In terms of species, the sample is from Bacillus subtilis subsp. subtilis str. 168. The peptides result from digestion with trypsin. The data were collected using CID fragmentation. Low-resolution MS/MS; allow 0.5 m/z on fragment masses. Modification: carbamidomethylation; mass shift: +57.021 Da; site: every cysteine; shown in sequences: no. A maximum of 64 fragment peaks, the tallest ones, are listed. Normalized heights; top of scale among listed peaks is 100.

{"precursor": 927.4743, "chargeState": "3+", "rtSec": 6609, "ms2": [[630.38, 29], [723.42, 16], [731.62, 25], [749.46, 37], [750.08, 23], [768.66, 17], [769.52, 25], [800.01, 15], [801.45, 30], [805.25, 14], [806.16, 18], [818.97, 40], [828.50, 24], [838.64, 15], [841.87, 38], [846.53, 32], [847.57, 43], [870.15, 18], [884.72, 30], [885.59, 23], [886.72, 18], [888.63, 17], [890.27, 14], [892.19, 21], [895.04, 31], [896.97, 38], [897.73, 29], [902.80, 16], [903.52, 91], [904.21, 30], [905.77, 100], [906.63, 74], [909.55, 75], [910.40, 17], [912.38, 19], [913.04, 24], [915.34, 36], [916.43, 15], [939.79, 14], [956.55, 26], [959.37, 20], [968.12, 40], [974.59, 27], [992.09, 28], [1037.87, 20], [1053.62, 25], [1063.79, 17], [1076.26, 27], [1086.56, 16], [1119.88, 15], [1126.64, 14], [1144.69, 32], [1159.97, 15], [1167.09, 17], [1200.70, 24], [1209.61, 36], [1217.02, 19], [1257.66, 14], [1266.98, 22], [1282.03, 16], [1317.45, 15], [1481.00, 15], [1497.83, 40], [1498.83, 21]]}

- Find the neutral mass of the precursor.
  2779.401 Da [(m/z − 1.00728) × 3].

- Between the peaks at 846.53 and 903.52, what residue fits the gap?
  Between the peaks lies a gap of 56.99, matching glycine (G), for which the residue mass is 57.02.

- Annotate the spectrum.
  y6+ at 630.38, y7+ +T at 731.62, y8+ +D at 846.53, y9+ +G at 903.52, y10+ +A at 974.59, y12+ +GI at 1144.69, b7+ at 723.42, b15++ at 769.52, b16++ +V at 818.97, b17++ +G at 847.57, b18++ +I at 904.21, b19++ +A at 939.79, b20++ +G at 968.12, b22++ +DT at 1076.26, b25++ +PGI at 1209.61, y8-H2O+ at 828.50, y10-H2O+ at 956.55, y12-H2O+ at 1126.64, b17-H2O++ at 838.64, b18-H2O++ at 895.04, y24++ or b25-H2O++ at 1200.70

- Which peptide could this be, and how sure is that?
  TAAHTIQPDIAFGVDVGIAGDTPGISEK
Confidence in the match: 99%
Lower-ranked matches: none

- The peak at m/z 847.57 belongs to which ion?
  m/z: 847.57 | Ion: b17++ | Description: the first 17 residues (TAAHTIQPDIAFGVDVG), charge 2+